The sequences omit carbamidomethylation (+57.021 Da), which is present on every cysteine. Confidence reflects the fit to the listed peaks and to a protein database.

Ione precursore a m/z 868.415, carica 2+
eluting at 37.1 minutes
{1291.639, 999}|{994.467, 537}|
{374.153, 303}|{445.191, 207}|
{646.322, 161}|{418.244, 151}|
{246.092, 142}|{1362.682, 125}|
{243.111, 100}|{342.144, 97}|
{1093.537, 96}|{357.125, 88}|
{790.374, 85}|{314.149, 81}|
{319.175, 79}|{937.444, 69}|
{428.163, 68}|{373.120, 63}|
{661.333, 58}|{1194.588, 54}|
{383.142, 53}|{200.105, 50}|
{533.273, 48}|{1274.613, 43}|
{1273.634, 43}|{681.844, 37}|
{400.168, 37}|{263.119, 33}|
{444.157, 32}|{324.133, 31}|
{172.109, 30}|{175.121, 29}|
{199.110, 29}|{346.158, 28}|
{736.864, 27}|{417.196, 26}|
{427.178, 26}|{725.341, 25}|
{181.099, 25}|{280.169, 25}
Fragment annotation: {"y1": 175.121, "y3": 319.175, "y4": 418.244, "y5": 533.273, "y6": 661.333, "y7": 790.374, "y8": 937.444, "y9": 994.467, "y10": 1093.537, "y11": 1194.588, "y12": 1291.639, "y12^2+": 646.322, "y13": 1362.682, "y13^2+": 681.844, "b2": 246.092, "b3": 374.153, "b4": 445.191, "y12-H2O": 1273.634, "y12-NH3": 1274.613, "y14-H2O^2+": 736.864, "b3-NH3": 357.125, "b4-H2O": 427.178, "b4-NH3": 428.163, "b7-NH3": 725.341, "a3": 346.158, "a4": 417.196, "internal QA-CO": 172.109, "internal PT-H2O": 181.099, "internal PT": 199.110, "internal QA": 200.105, "internal NQ": 243.111, "internal NQA": 314.149}
Best hit: MNQAPTVGFEQDVGSR - 99%
Bonds covered: 13 of 15
Organism: Homo sapiens
Measured neutral mass: 1734.815 Da
Order taken from the database: M1-N2, G14-S15

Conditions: The sample under study is from Homo sapiens. The enzyme used for digestion was trypsin. Peptide fragmentation: HCD.